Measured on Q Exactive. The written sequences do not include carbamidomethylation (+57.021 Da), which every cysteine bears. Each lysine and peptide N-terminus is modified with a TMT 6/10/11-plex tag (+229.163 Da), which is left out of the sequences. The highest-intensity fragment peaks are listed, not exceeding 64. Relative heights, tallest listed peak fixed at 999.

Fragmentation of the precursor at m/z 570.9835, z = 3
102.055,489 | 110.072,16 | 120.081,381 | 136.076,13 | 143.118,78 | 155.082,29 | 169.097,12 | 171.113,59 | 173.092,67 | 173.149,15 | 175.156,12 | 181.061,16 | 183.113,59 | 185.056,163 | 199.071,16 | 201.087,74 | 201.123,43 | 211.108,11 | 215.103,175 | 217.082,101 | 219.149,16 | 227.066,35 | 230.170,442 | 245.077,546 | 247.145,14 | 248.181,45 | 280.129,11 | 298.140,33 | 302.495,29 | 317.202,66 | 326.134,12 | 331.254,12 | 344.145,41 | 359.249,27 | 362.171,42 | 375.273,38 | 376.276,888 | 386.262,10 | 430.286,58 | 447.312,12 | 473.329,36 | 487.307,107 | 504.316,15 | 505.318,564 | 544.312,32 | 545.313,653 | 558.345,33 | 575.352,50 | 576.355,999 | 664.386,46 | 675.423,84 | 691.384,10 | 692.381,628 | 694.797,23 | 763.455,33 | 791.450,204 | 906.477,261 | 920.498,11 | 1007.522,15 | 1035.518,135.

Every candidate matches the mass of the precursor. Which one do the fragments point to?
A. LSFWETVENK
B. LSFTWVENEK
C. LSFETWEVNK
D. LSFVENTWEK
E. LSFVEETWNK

D, namely LSFVENTWEK. Counting the matched b and y ions gives 3 for A, 3 for B, 2 for C, 6 for D and 4 for E.

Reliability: 0.90
Peak assignments: 102.055 -> immonium E, 120.081 -> immonium F, 230.170 -> intact tag, 359.249 -> y1-NH3, 376.276 -> y1, 430.286 -> b2, 487.307 -> y2-H2O, 505.318 -> y2, 691.384 -> y3, 906.477 -> y5, 1035.518 -> y6